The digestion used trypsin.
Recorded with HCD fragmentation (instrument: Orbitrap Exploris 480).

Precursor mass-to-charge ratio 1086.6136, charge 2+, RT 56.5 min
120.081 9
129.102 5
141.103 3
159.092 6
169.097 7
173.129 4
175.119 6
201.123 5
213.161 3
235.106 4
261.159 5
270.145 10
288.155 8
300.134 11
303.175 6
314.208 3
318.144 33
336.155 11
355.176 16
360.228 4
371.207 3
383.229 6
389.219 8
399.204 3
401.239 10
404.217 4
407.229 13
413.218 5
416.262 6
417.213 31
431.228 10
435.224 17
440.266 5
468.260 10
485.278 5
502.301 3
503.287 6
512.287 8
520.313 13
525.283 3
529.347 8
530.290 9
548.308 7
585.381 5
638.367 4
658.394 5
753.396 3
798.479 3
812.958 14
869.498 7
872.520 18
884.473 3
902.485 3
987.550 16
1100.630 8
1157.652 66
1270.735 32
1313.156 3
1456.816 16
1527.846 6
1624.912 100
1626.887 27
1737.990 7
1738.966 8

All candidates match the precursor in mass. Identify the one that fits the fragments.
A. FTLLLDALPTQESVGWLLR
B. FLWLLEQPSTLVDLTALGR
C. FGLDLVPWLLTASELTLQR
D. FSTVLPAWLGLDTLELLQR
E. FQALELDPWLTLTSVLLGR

Answer: D
The number of matched b and y ions is 1 for A, 3 for B, 4 for C, 21 for D and 1 for E.

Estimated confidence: 99%
Fragment assignments: 175.119 = y1+, 303.175 = y2+, 416.262 = y3+, 529.347 = y4+, 658.394 = y5+, 872.520 = y7+, 987.550 = y8+, 1100.630 = y9+, 1157.652 = y10+, 1270.735 = y11+, 1456.816 = y12+, 1527.846 = y13+, 1624.912 = y14+, 812.958 = y14++, 1737.990 = y15+, 869.498 = y15++, 235.106 = b2+, 336.155 = b3+, 435.224 = b4+, 548.308 = b5+, 902.485 = b8+, 318.144 = b3-H2O+, 417.213 = b4-H2O+, 884.473 = b8-H2O+, 407.229 = a4+, 520.313 = a5+, 141.103 = int(PA-CO), 169.097 = int(PA), 173.129 = int(TV-CO), 201.123 = int(TV), 213.161 = int(VL), 270.145 = int(STV-H2O), 288.155 = int(STV), 314.208 = int(TVL), 355.176 = int(PAW), 371.207 = int(AWL), 401.239 = int(STVL), 468.260 = int(LPAW), 525.283 = int(PAWLG), 638.367 = int(PAWLGL), 120.081 = imm F, 159.092 = imm W